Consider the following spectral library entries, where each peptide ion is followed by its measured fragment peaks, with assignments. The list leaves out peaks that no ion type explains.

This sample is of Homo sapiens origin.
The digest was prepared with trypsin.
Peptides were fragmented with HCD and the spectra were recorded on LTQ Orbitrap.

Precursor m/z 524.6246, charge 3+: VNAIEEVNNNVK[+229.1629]
#1 157.133 = 63 <internal AI-CO>
#2 158.092 = 33 <internal NA-CO>
#3 185.128 = 37 <internal AI>
#4 186.087 = 45 <internal NA>
#5 186.124 = 52 <a2>
#6 197.092 = 71 <b2-NH3>
#7 214.119 = 303 <b2>
#8 229.093 = 61 <internal NN>
#9 230.170 = 124 <whole tag>
#10 243.134 = 46 <internal IE>
#11 259.092 = 69 <internal EE>
#12 285.156 = 259 <b3>
#13 299.171 = 44 <internal NAI>
#14 370.245 = 40 <a4>
#15 372.176 = 44 <internal IEE>
#16 376.276 = 999 <y1>
#17 398.239 = 38 <b4>
#18 428.214 = 29 <internal NAIE>
#19 443.213 = 34 <internal AIEE>
#20 475.344 = 326 <y2>
#21 572.360 = 64 <y3-NH3>
#22 589.387 = 139 <y3>
#23 656.325 = 56 <b6>
#24 686.403 = 63 <y4-NH3>
#25 703.430 = 66 <y4>
#26 800.446 = 79 <y5-NH3>
#27 817.472 = 55 <y5>
ID confidence: very strong

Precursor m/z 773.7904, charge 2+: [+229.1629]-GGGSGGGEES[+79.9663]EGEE
#1 102.055 = 131 <E immonium>
#2 148.060 = 185 <y1>
#3 230.170 = 169 <whole tag>
#4 259.092 = 274 <y2-H2O>
#5 488.267 = 166 <b4>
#6 545.287 = 223 <b5>
#7 602.309 = 298 <b6>
#8 659.330 = 377 <b7>
#9 760.378 = 275 <a8>
#10 788.372 = 999 <b8>
#11 917.415 = 288 <b9>
#12 986.435 = 200 <b10-H3PO4>
#13 1115.478 = 196 <b11-H3PO4>
ID confidence: very strong